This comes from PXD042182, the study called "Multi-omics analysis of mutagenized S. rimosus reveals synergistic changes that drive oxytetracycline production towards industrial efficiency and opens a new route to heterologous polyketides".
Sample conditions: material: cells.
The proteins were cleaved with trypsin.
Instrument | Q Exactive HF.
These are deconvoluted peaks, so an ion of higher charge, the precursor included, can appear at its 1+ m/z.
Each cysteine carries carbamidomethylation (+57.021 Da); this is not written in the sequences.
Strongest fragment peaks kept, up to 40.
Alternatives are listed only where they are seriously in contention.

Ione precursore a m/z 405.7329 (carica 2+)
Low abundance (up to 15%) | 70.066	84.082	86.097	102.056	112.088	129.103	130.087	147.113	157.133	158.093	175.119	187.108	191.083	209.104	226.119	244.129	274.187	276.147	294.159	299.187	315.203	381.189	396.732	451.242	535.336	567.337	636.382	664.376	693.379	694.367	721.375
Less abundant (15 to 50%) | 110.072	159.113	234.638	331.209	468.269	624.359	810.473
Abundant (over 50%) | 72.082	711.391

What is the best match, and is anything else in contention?
1) VSGVHGVR, probability 0.99

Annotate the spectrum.
72.082 -> imm. V; 711.391 -> y7; 624.359 -> y6; 468.269 -> y4; 234.638 -> y4 2+; 331.209 -> y3; 110.072 -> imm. H; 159.113 -> a2; 175.119 -> y1; 226.119 -> b3-H2O; 567.337 -> y5; 693.379 -> y7-H2O; 187.108 -> b2; 244.129 -> b3; 294.159 -> int(GVH); 381.189 -> int(SGVH); 451.242 -> y4-NH3; 158.093 -> y1-NH3; 396.732 -> precursor-H2O 2+; 112.088 -> imm. R-NH3; 694.367 -> y7-NH3; 274.187 -> y2

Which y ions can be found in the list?
y1, y2, y3, y4, y5, y6 and y7.

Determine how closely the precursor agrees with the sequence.
Theory gives m/z 405.7327; the error is then +0.6 ppm.

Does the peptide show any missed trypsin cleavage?
Missed cleavages: none.

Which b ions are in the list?
b2 and b3.